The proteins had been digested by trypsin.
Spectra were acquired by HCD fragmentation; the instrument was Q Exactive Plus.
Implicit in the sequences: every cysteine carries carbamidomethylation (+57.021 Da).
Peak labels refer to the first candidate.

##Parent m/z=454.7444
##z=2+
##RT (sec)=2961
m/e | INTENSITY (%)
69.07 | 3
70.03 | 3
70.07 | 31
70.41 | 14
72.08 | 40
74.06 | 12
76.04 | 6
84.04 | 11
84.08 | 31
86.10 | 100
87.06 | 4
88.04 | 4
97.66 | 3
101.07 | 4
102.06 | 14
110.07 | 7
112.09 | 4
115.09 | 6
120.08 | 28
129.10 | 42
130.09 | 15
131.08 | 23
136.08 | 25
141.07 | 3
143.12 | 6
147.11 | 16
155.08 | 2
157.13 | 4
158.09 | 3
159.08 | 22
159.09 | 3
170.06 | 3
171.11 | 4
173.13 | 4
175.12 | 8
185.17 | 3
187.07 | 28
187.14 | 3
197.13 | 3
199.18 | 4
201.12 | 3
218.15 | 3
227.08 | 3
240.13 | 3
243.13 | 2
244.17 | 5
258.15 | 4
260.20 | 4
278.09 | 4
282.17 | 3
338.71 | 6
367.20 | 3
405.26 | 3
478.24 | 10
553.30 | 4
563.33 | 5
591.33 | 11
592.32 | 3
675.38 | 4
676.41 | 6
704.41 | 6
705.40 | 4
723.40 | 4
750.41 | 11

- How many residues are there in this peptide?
  8 residues.

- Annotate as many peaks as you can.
  76.04 = y1+ +G; 750.41 = y6+; 159.08 = b2+ +SA; 478.24 = b4+ +YR; 591.33 = b5+ +I; 704.41 = b6+ +I; 187.07 = y2-H2O+; 367.20 = y6-NH3++; 141.07 = b2-H2O+; 131.08 = a2+; 563.33 = a5+; 676.41 = a6+; 84.04 = immonium E-H2O; 86.10 = immonium L/I; 102.06 = immonium E; 112.09 = immonium R-NH3; 136.08 = immonium Y

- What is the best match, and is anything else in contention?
  SAYRIIEG
Certainty: 95%